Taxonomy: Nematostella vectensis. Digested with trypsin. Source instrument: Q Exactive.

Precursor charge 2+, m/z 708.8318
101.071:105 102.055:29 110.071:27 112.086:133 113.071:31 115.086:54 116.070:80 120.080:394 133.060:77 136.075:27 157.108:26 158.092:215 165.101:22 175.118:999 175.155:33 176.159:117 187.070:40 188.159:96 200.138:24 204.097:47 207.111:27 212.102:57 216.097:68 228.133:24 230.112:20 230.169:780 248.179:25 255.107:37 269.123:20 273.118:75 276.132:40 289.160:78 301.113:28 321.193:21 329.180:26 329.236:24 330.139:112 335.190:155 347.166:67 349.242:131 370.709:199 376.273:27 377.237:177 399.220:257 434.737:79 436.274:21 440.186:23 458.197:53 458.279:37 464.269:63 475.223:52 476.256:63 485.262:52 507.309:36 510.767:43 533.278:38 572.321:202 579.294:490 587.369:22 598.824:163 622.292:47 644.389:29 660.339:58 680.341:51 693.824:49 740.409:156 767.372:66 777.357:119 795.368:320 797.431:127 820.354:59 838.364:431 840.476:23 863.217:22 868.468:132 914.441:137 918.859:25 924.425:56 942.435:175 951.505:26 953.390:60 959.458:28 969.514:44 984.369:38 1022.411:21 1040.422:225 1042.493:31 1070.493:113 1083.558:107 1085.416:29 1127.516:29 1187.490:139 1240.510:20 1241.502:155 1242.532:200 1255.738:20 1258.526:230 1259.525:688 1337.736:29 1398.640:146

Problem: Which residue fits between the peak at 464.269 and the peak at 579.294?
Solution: Peak-to-peak difference 115.025; matches aspartate (D), residue mass 115.027.

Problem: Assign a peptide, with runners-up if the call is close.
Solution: (+229.16)-FSDESFQGDR [confident, 99%]

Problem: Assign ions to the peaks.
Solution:
- imm(Q), 101.071
- imm(E), 102.055
- imm(R-NH3), 112.086
- imm(F), 120.080
- y1-H2O, 157.108
- y1-NH3, 158.092
- y1, 175.118
- tag ion, 230.169
- y2-NH3, 273.118
- internal-FQ, 276.132
- internal-QGD, 301.113
- y3-NH3, 330.139
- y3, 347.166
- a1, 349.242
- b1, 377.237
- a2, 436.274
- y4-NH3, 458.197
- b2, 464.269
- y4, 475.223
- b3, 579.294
- y5, 622.292
- a5, 767.372
- b5-H2O, 777.357
- b5, 795.368
- y7-H2O, 820.354
- y7, 838.364
- a6, 914.441
- b6-H2O, 924.425
- b6, 942.435
- y8, 953.390
- y9-H2O, 1022.411
- y9, 1040.422
- a7, 1042.493
- b7, 1070.493
- b8, 1127.516
- b9, 1242.532

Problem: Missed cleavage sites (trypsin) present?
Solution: The peptide contains none.

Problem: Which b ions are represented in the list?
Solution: b1, b2, b3, b5, b6, b7, b8 and b9.

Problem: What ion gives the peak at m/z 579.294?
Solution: m/z 579.294 is identified as b3, representing the first 3 residues (FSD), charge 1+.

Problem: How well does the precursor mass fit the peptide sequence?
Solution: Theoretical m/z 708.8333; mass error -2.1 ppm.